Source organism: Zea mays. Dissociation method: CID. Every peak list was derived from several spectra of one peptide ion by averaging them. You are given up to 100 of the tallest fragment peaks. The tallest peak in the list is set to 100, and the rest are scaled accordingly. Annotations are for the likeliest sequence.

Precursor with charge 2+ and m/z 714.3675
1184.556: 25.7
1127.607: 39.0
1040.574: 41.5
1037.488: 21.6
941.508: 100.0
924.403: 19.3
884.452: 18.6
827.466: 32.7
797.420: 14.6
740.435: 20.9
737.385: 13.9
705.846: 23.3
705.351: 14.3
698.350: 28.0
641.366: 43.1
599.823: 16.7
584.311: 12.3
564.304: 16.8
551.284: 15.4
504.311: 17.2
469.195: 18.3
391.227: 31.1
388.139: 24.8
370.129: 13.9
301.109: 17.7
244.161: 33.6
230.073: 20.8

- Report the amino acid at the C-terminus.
  Lysine (K)

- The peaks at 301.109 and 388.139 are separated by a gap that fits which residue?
  With a residue mass of 87.032, serine (S) matches the gap of 87.030.

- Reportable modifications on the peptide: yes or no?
  Negative.

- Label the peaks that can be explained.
  * 244.161 = y2+
* 391.227 = y3+
* 504.311 = y4+
* 641.366 = y5+
* 740.435 = y6+
* 827.466 = y7+
* 941.508 = y8+
* 1040.574 = y9+
* 1127.607 = y10+
* 564.304 = y10++
* 599.823 = y11++
* 230.073 = b3+
* 301.109 = b4+
* 388.139 = b5+
* 924.403 = b10+
* 1037.488 = b11+
* 1184.556 = b12+
* 370.129 = b5-H2O+
* 469.195 = b6-H2O+
* 705.351 = parent-H2O++
* 705.846 = parent-NH3++

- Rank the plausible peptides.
  GGDASVNSVHLFPK
Estimated confidence: secure

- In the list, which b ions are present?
  b3, b4, b5, b10, b11 and b12.

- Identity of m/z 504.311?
  The annotation at m/z 504.311 is y4+, which stands for the last 4 residues (LFPK), charge 1+.